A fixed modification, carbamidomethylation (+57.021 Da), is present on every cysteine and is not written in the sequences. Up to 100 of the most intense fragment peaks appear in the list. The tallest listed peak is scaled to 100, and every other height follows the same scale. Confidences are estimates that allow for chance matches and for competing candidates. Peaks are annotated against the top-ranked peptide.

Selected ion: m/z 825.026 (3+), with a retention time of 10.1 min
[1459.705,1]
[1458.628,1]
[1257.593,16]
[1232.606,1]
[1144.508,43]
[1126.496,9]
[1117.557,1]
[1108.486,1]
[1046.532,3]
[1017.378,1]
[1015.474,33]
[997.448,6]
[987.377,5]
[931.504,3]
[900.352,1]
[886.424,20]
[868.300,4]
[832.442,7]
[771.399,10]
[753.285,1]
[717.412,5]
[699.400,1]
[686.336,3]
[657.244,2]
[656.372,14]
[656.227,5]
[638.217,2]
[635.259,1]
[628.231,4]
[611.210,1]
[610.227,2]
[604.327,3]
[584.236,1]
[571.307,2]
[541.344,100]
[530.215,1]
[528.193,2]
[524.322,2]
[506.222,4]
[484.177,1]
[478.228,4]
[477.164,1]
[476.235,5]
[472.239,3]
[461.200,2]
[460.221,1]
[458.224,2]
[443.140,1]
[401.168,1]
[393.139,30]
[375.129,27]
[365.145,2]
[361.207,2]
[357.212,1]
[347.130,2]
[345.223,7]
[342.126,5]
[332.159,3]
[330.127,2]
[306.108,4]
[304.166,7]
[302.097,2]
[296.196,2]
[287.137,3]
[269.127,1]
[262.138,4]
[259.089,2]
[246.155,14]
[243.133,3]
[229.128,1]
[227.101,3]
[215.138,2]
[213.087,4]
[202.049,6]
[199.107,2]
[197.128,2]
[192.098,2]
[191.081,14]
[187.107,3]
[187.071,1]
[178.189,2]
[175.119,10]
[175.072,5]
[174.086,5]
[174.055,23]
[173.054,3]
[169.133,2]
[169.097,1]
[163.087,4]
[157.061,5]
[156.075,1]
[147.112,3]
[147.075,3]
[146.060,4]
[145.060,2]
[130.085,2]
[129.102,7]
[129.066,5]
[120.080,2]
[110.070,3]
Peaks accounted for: 147.11 -> y1 +K | 262.14 -> y2 +D | 361.21 -> y3 +V | 476.24 -> y4 +D | 604.33 -> y5 +K | 717.41 -> y6 +L | 832.44 -> y7 +D | 931.50 -> y8 +V | 1046.53 -> y9 +D | 1117.56 -> y10 +A | 1232.61 -> y11 +D | 173.05 -> b2 +DG | 656.23 -> b7 | 753.29 -> b8 +P | 868.30 -> b9 +D | 129.10 -> y1-H2O | 130.09 -> y1-NH3 | 458.22 -> y4-H2O | 699.40 -> y6-H2O | 638.22 -> b7-H2O | 145.06 -> a2 | 628.23 -> a7 | 110.07 -> immonium H | 120.08 -> immonium F
Leading candidate: DGSGDSHPDFPEDADVDLKDVDK
Reliability: 90%
Mods: none | Chemical formula: C103H153N27O44 | Monoisotopic mass: 2472.0565 Da | Cleavages seen: 15 of 22 | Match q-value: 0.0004 | Residues whose order the peaks leave open: D1-G2, S3-H7, F10-E12

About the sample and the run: The peptides come from proteins digested with trypsin. For these measurements the instrument was Orbitrap Fusion Lumos.